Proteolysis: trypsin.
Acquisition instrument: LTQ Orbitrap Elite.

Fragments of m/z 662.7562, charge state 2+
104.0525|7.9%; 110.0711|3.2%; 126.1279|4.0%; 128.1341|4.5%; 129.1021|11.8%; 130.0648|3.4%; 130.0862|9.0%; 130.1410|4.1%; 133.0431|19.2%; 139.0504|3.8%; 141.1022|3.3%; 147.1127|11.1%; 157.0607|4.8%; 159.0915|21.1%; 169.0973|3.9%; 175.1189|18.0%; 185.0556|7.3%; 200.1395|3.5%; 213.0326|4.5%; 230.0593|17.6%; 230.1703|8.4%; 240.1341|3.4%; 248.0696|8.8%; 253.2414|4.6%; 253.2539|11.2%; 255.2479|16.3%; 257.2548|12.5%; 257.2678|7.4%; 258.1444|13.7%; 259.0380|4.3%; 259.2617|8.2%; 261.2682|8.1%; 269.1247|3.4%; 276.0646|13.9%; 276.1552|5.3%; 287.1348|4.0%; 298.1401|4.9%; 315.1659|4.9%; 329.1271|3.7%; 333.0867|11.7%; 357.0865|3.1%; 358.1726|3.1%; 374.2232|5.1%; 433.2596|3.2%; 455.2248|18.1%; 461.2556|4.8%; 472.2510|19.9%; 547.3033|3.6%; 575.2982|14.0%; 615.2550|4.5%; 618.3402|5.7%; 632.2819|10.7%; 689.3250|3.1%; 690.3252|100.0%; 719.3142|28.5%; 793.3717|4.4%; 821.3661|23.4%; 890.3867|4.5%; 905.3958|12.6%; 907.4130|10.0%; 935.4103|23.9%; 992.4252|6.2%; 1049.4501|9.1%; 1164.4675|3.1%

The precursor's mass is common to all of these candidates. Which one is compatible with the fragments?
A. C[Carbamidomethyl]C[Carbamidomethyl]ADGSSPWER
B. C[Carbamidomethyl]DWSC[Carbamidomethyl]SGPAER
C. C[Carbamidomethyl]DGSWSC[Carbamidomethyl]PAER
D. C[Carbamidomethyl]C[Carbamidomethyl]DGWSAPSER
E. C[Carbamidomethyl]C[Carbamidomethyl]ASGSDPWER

Answer: C (C[Carbamidomethyl]DGSWSC[Carbamidomethyl]PAER).

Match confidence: firm, 99%
Ions assigned: {"719.3142": "y6", "159.0915": "Imm-W", "472.2510": "y4", "133.0431": "a1", "455.2248": "y4-NH3", "175.1189": "y1", "276.0646": "b2", "905.3958": "y7", "333.0867": "b3", "632.2819": "y5", "1049.4501": "y9", "248.0696": "a2", "992.4252": "y8", "298.1401": "PAE internal", "615.2550": "y5-NH3", "287.1348": "y2-NH3", "329.1271": "C[Carbamidomethyl]PA internal", "1164.4675": "y10", "358.1726": "y3-NH3"}